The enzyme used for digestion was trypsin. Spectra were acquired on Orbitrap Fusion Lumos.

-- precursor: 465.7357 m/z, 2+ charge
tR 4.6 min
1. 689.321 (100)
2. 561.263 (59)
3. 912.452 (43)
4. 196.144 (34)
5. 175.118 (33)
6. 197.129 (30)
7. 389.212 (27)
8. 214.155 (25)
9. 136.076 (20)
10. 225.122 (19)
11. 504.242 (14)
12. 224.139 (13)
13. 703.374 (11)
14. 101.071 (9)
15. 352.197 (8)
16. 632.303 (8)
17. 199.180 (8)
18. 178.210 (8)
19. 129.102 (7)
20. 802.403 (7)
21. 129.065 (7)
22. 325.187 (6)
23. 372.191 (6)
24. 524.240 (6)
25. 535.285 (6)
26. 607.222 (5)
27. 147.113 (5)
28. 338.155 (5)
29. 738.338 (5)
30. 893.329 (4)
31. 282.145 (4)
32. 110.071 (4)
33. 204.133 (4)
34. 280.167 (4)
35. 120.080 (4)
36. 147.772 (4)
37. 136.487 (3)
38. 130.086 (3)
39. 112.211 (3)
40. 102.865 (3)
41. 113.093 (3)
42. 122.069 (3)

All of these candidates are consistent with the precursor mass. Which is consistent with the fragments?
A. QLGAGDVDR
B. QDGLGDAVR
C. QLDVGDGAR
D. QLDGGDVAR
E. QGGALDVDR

QLGAGDVDR, option A.

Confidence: very high, 99%
Fragment ions: {"101.071": "a1", "129.065": "int. GA", "175.118": "y1", "214.155": "a2", "224.139": "b2-18", "225.122": "b2-17", "282.145": "b3-17", "352.197": "b4-18", "372.191": "y3-17", "389.212": "y3", "504.242": "y4", "524.240": "b6-18", "561.263": "y5", "632.303": "y6", "689.321": "y7", "738.338": "b8-18", "802.403": "y8"}